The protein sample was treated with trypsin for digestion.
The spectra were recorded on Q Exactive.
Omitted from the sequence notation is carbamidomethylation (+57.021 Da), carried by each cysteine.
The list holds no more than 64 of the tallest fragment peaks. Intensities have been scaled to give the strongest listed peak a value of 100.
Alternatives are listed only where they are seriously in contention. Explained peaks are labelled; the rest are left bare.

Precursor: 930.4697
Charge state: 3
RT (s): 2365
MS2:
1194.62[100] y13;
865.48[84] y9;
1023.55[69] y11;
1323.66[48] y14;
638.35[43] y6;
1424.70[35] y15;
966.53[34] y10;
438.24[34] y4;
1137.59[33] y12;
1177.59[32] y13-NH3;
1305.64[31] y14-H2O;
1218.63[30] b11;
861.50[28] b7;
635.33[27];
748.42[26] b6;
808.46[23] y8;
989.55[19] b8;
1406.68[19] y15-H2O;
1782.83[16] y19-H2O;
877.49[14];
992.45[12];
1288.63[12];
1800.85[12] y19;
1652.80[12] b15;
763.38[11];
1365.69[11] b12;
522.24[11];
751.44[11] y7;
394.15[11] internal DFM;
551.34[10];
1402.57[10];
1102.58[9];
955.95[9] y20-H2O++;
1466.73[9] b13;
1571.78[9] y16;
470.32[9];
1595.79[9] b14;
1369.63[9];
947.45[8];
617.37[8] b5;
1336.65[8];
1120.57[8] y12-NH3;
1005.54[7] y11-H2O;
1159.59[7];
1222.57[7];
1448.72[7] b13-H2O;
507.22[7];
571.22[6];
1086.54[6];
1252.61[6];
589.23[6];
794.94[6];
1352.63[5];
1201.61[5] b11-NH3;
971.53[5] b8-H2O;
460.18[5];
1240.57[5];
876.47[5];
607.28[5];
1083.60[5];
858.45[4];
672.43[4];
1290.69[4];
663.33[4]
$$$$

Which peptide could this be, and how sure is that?
IIKDFMIQGGDFTEGNGTGGISIYGAK, probability 99%

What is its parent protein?
Peptidyl-prolyl cis-trans isomerase CYP20-3, chloroplastic (CYP20-3, P34791), residues 147 to 173 (other genes whose proteins hold it: 2).